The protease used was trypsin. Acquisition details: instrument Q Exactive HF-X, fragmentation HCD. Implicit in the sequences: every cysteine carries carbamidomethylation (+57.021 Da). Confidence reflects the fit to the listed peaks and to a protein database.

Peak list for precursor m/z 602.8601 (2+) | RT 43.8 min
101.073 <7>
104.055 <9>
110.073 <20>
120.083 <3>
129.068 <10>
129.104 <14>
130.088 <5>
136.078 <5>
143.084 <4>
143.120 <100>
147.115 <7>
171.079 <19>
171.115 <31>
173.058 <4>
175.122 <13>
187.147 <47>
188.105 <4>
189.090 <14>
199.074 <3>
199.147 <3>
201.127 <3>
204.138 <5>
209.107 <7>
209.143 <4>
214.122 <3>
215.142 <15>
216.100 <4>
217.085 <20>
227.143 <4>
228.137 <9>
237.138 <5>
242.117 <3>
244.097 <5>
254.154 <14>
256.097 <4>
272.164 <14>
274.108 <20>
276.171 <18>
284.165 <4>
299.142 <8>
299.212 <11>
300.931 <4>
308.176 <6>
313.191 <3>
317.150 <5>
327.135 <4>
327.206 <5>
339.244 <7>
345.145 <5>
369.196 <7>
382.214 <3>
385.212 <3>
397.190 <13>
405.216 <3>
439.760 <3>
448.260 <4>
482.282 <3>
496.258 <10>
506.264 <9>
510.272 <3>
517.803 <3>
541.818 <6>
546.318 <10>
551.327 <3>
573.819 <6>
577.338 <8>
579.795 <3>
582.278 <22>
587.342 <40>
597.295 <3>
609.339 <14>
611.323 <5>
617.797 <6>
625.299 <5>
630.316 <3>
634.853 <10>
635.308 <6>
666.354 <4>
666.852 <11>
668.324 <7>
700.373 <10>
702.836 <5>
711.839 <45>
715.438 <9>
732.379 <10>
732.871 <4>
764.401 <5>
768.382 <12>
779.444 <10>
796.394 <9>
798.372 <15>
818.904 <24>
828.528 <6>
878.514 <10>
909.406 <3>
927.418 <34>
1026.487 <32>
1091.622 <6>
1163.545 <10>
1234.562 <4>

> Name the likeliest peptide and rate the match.
IGGVVLDKFEK, 99%

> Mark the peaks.
immonium F = 120.083; y1-H2O+ = 129.104; y1-NH3+ = 130.088; a2+ = 143.120; y1+ = 147.115; b2+ = 171.115; internal GGV = 214.122; b3+ = 228.137; a4+ = 299.212; internal GGVV = 313.191; b4+ = 327.206; y3-H2O+ = 405.216; y7++ = 439.760; y9++ = 517.803; y10++ = 546.318; y4+ = 551.327; y5+ = 666.354; y6+ = 779.444; y7+ = 878.514; y10+ = 1091.622
Apparently also in the isolation window: GITISTAHVEYETETR [z=3] - y1+ = 175.122; b3+ = 272.164; y2+ = 276.171; y4+ = 506.264; y5+ = 635.308; y6+ = 798.372; y7+ = 927.418; y8+ = 1026.487; y9+ = 1163.545